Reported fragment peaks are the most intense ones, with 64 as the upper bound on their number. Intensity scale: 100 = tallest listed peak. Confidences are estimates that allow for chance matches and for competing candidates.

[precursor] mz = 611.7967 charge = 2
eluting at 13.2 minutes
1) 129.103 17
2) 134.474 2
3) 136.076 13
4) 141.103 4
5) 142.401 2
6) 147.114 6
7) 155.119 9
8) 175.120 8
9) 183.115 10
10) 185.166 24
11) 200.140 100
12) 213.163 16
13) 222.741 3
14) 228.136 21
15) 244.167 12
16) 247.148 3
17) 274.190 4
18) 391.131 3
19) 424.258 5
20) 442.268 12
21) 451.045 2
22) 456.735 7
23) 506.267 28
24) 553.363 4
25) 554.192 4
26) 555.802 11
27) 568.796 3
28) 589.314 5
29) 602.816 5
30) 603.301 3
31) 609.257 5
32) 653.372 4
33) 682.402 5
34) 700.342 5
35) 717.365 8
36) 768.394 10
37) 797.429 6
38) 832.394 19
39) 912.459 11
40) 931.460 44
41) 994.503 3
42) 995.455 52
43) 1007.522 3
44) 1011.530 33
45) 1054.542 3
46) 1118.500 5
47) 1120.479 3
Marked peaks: 147.114 (y1+); 244.167 (y2+); 442.268 (y4+); 717.365 (y6+); 832.394 (y7+); 995.455 (y8+); 228.136 (b2+); 129.103 (y1-H2O+); 424.258 (y4-H2O+); 700.342 (y6-NH3+); 768.394 (y7-CH4SO+); 931.460 (y8-CH4SO+); 200.140 (a2+); 391.131 (int DQM[+15.9949]); 554.192 (int YDQM[+15.9949]); 136.076 (imm. Y)
Match: NIYDQM[+15.9949]PTPK
Est. probability: 99%
Chemical formula: C53H83N13O18S
Monoisotopic mass: 1221.5700 Da
Precursor error: +7.3 ppm
Intensity explained: 59%
Bond coverage: 6 of 9
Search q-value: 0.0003

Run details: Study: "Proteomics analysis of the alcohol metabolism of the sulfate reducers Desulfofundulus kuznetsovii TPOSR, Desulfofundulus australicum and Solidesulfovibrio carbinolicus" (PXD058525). Recorded for this sample: material: cells; genotype: wild type; treatment: electron donor: ethanol; dose: 20 mM; medium: sulfate basal medium with cobalt and vitamin B12; time: mid-exponential phase. Digest: trypsin. The spectra come from Orbitrap Exploris 480, and fragmentation was by HCD.